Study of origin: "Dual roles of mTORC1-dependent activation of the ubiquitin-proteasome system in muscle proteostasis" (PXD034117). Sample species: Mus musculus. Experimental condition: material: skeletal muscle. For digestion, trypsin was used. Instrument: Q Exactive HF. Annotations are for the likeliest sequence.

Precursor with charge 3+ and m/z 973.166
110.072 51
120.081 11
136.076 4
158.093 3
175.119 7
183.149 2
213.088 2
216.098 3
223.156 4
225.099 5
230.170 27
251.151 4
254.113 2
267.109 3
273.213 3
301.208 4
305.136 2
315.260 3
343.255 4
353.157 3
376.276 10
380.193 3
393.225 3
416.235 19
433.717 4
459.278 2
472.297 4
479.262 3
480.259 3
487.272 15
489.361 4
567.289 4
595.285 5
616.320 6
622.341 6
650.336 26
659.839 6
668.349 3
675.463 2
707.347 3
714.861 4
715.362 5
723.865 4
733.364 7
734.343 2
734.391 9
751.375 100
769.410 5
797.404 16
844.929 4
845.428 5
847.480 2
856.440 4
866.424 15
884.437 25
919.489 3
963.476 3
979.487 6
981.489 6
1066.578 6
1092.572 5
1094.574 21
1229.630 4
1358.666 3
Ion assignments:
110.07  Imm-H
120.08  Imm-F
136.08  Imm-Y
158.09  y1-NH3
175.12  y1
213.09  int. DP
216.10  int. SQ
223.16  int. IH-CO
225.10  int. HS
230.17  tag ion
251.15  int. IH
267.11  int. EH
273.21  a1
301.21  b1
353.16  int. HSQ
380.19  int. LEH
416.24  b2
459.28  a3
479.26  int. HLLD
480.26  y4
487.27  b3
567.29  y5
616.32  b9²⁺
622.34  a4
650.34  b4
659.84  b10²⁺
714.86  b11-H2O²⁺
715.36  b11-H2O²⁺+i
723.87  b11²⁺
733.36  y7-H2O
734.34  y7-NH3
751.38  y7
769.41  a5
797.40  b5
844.93  b13²⁺
845.43  b13²⁺+i
856.44  a6
866.42  b6-H2O
884.44  b6
963.48  b7-H2O
979.49  y9
981.49  b7
1066.58  a8
1092.57  y10
1094.57  b8
1229.63  y11
1358.67  y12
Call: (+229.16)-ADAYFSPIHSQLEHLLDPSSFTGR [almost certain, 99%]
Modified residues: a TMT 6/10/11-plex tag on the N-terminus
Backbone bonds with an ion: 19 of 23
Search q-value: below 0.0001
Protein: Adenylosuccinate lyase (Adsl, P54822)
Protein positions: 429-452
Organism: Mus musculus
Stretches of unproven order: L16-D17, P18-S19, F21-G23